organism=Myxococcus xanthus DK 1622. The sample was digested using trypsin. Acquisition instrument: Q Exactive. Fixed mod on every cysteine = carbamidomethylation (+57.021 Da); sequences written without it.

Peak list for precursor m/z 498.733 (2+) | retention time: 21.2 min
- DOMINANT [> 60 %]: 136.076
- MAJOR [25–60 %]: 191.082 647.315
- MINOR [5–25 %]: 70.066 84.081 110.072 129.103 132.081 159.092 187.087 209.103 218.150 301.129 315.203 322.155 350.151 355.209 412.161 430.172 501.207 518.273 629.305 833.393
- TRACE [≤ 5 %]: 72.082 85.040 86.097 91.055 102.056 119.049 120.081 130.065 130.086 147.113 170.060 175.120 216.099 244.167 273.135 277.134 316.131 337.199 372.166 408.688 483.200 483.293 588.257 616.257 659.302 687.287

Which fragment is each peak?
136.08 -> imm. Y | 647.32 -> y5 | 322.16 -> a2 | 833.39 -> y6 | 355.21 -> y3 | 159.09 -> imm. W | 110.07 -> imm. H | 430.17 -> int. EYH | 518.27 -> y4 | 629.31 -> y5-H2O | 350.15 -> b2 | 218.15 -> y2 | 301.13 -> int. YH | 209.10 -> int. HA | 412.16 -> int. EYH-H2O | 129.10 -> y1-H2O | 84.08 -> imm. K-NH3 | 501.21 -> int. EYHA | 147.11 -> y1 | 408.69 -> y6-NH3²⁺ | 372.17 -> int. YHA | 130.09 -> y1-NH3 | 102.06 -> imm. E | 316.13 -> int. WE | 337.20 -> y3-H2O | 273.14 -> int. YH-CO

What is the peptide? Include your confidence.
YWEYHAK (confident)

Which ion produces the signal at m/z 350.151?
For m/z 350.151, the assignment is b2: the first 2 residues (YW), charge 1+.

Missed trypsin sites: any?
None present.